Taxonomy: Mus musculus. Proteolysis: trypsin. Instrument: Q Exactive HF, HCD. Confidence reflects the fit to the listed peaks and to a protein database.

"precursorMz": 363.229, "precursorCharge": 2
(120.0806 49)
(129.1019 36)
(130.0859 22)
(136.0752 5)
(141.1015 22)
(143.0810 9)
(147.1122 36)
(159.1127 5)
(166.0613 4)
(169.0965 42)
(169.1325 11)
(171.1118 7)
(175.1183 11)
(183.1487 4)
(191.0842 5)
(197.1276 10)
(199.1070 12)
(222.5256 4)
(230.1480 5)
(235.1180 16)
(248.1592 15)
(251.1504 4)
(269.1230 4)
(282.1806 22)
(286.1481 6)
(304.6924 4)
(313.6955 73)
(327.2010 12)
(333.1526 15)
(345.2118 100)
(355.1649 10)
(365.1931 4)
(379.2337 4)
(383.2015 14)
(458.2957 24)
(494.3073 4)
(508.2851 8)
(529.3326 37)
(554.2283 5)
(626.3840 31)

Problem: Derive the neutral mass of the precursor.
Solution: That works out to 724.443 Da: (m/z − 1.00728) × 2.

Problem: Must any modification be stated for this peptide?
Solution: The answer is no.

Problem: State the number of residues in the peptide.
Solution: It has 7 residues.

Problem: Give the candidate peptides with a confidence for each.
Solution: VPALPTK
Confidence: near certain

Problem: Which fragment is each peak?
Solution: 129.1019 y1-H2O; 130.0859 y1-NH3; 141.1015 internal-PA-CO; 147.1122 y1; 169.0965 internal-PA; 169.1325 a2; 171.1118 internal-PT-CO; 197.1276 b2; 199.1070 internal-PT; 230.1480 y2-H2O; 248.1592 y2; 282.1806 internal-PAL; 304.6924 y6-H2O^2; 313.6955 y6^2; 327.2010 y3-H2O; 345.2118 y3; 379.2337 internal-PALP; 458.2957 y4; 529.3326 y5; 626.3840 y6

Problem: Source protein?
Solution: G2/mitotic-specific cyclin-B2 (Ccnb2, P30276), residues 58 to 64.